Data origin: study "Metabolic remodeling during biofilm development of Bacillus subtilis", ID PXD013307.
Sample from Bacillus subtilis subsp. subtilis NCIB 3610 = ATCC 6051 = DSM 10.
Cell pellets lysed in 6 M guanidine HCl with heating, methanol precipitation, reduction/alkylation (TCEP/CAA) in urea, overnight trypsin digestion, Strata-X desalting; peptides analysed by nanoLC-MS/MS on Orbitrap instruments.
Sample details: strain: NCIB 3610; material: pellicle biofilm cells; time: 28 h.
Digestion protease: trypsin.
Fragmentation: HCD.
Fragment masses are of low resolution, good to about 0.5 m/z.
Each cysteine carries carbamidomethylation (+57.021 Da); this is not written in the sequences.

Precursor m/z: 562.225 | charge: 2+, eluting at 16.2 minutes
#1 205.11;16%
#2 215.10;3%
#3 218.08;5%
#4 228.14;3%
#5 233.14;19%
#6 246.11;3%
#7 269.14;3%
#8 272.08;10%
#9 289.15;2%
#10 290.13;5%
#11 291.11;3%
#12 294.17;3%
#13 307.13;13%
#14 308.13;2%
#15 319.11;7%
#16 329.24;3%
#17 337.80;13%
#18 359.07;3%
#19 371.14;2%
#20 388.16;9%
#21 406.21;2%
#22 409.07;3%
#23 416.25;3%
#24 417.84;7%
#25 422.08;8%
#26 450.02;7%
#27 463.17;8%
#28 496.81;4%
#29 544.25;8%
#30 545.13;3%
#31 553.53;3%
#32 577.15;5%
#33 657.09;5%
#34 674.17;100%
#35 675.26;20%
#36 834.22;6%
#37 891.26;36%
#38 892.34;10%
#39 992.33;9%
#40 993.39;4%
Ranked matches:
1. MTGCPNGCAR 0.99
Theoretical neutral mass: 1122.4369 Da
Intensity explained: 82%
Source protein: Sulfite reductase [NADPH] hemoprotein beta-component (cysI, O32213)
Stretches of unproven order: A9-R10
Ion assignments:
205.11 → a(2)
215.10 → b(2)-H2O
228.14 → y(2)-H2O
233.14 → b(2)
246.11 → y(2)
272.08 → b(3)-H2O
289.15 → y(5)^2+
290.13 → b(3)
337.80 → y(6)^2+
388.16 → y(3)-H2O
406.21 → y(3)
422.08 → a(4)
450.02 → b(4)
463.17 → y(4)
496.81 → y(9)^2+
577.15 → y(5)
657.09 → y(6)-NH3
674.17 → y(6)
675.26 → y(6) 13C
834.22 → y(7)
891.26 → y(8)
892.34 → y(8) 13C
992.33 → y(9)
993.39 → y(9) 13C